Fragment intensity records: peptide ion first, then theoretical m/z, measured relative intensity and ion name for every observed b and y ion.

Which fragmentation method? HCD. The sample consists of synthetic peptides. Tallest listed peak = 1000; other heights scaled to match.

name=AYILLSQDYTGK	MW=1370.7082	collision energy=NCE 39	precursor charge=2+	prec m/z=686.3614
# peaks
147.113 (64) = y1 / 204.134 (220) = y2 / 235.108 (1000) = b2 / 305.182 (356) = y3 / 348.192 (440) = b3 / 461.276 (44) = b4
468.245 (245) = y4 / 583.272 (158) = y5 / 711.331 (52) = y6 / 798.363 (282) = y7 / 911.447 (169) = y8 / 1024.531 (102) = y9
1137.615 (25) = y10

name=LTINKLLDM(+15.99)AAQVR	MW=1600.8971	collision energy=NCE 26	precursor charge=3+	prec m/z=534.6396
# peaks
175.119 (34) = y1 / 215.139 (297) = b2 / 237.145 (4) = y4++ / 272.664 (5) = y5++ / 274.187 (32) = y2 / 328.223 (5) = b3
346.181 (33) = y6++ / 402.246 (72) = y3 / 403.695 (31) = y7++ / 442.266 (10) = b4 / 456.282 (18) = b8++ / 460.237 (5) = y8++
473.283 (137) = y4 / 516.779 (6) = y9++ / 529.799 (20) = b9++ / 544.320 (158) = y5 / 565.318 (3) = b10++ / 570.361 (32) = b5
580.826 (153) = y10++ / 637.848 (450) = y11++ / 683.445 (56) = b6 / 691.356 (160) = y6 / 694.390 (1000) = y12++ / 744.914 (538) = y13++
796.529 (27) = b7 / 806.383 (115) = y7 / 911.556 (25) = b8 / 919.467 (98) = y8 / 1032.551 (84) = y9 / 1058.591 (4) = b9
1160.646 (11) = y10 / 1274.688 (3) = y11

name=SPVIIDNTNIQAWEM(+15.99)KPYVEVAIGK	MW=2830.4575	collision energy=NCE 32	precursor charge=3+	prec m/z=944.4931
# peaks
147.113 (57) = y1 / 185.092 (361) = b2 / 204.134 (248) = y2 / 284.160 (1000) = b3 / 317.218 (167) = y3 / 388.255 (194) = y4
397.245 (479) = b4 / 487.324 (83) = y5 / 510.329 (102) = b5 / 616.366 (88) = y6 / 625.356 (46) = b6 / 625.844 (13) = y11++
715.435 (24) = y7 / 783.405 (47) = y13++ / 818.924 (32) = y14++ / 840.446 (13) = b8 / 882.953 (30) = y15++ / 939.495 (34) = y16++
954.489 (27) = b9 / 975.551 (268) = y9 / 996.517 (34) = y17++ / 1047.040 (34) = y18++ / 1067.573 (32) = b10 / 1103.646 (61) = y10
1104.062 (69) = y19++ / 1161.575 (123) = y20++ / 1218.117 (110) = y21++ / 1222.612 (17) = b21++ / 1250.681 (63) = y11 / 1266.669 (41) = b12
1274.659 (38) = y22++ / 1324.194 (16) = y23++ / 1379.724 (65) = y12 / 1565.803 (60) = y13 / 1636.840 (49) = y14 / 1764.899 (30) = y15

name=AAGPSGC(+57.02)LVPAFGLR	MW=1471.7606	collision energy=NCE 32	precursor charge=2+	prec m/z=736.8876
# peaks
143.081 (26) = b2 / 175.119 (38) = y1 / 200.103 (16) = b3 / 288.203 (7) = y2 / 297.156 (7) = b4 / 345.224 (44) = y3
384.188 (11) = b5 / 441.209 (14) = b6 / 492.293 (29) = y4 / 516.787 (2) = y9++ / 563.330 (27) = y5 / 601.240 (20) = b7
637.340 (121) = y12++ / 660.383 (1000) = y6 / 665.850 (76) = y13++ / 701.369 (8) = y14++ / 714.324 (30) = b8 / 759.451 (264) = y7
813.392 (27) = b9 / 872.535 (220) = y8 / 1032.566 (142) = y9 / 1089.587 (222) = y10 / 1176.619 (152) = y11 / 1273.672 (30) = y12
1330.694 (28) = y13

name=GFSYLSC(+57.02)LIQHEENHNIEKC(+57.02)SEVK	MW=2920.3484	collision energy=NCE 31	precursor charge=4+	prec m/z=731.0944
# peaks
147.113 (187) = y1 / 205.097 (531) = b2 / 246.181 (262) = y2 / 292.129 (314) = b3 / 553.779 (74) = y9++ / 622.309 (189) = y10++
665.318 (107) = y16+++ / 679.330 (99) = y11++ / 703.013 (54) = y17+++ / 750.381 (85) = y6 / 756.356 (240) = y18+++ / 785.367 (1000) = y19+++
808.373 (129) = y13++ / 823.062 (838) = y20+++ / 876.902 (208) = y14++ / 877.416 (695) = y21+++ / 879.424 (115) = y7 / 892.732 (237) = b22+++
906.427 (713) = y22+++ / 940.931 (182) = y15++ / 992.508 (76) = y8 / 997.473 (280) = y16++ / 1054.016 (169) = y17++ / 1106.551 (83) = y9
1177.547 (231) = y19++ / 1234.089 (74) = y20++

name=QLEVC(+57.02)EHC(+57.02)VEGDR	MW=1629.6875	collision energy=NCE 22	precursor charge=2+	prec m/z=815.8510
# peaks
175.119 (548) = y1 / 347.167 (464) = y3 / 371.193 (470) = b3 / 630.758 (171) = y10++ / 695.280 (1000) = y11++ / 735.309 (546) = y6
751.822 (168) = y12++ / 872.368 (286) = y7 / 1161.441 (783) = y9 / 1260.510 (248) = y10 / 1389.552 (290) = y11 / 1456.583 (219) = b12

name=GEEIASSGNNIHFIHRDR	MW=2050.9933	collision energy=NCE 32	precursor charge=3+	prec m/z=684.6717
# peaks
175.119 (141) = y1 / 187.071 (307) = b2 / 290.146 (11) = y2 / 316.114 (269) = b3 / 422.233 (8) = y6++ / 429.198 (28) = b4
490.762 (17) = y7++ / 500.235 (7) = b5 / 547.304 (10) = y8++ / 583.306 (9) = y4 / 604.326 (16) = y9++ / 661.347 (12) = y10++
689.858 (115) = y11++ / 733.374 (192) = y12++ / 776.890 (568) = y13++ / 803.884 (167) = b15++ / 812.409 (1000) = y14++ / 868.951 (284) = y15++
933.472 (140) = y16++

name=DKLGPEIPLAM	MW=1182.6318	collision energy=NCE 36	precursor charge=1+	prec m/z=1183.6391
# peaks
150.058 (20) = y1 / 221.095 (78) = y2 / 244.129 (210) = b2 / 334.180 (46) = y3 / 357.213 (277) = b3 / 414.235 (217) = b4
431.232 (1000) = y4 / 511.287 (36) = b5 / 544.316 (108) = y5 / 640.330 (567) = b6 / 753.414 (961) = b7 / 770.412 (60) = y7
827.433 (43) = y8 / 850.467 (74) = b8 / 940.517 (10) = y9 / 963.551 (76) = b9 / 1034.588 (92) = b10 / 1068.612 (21) = y10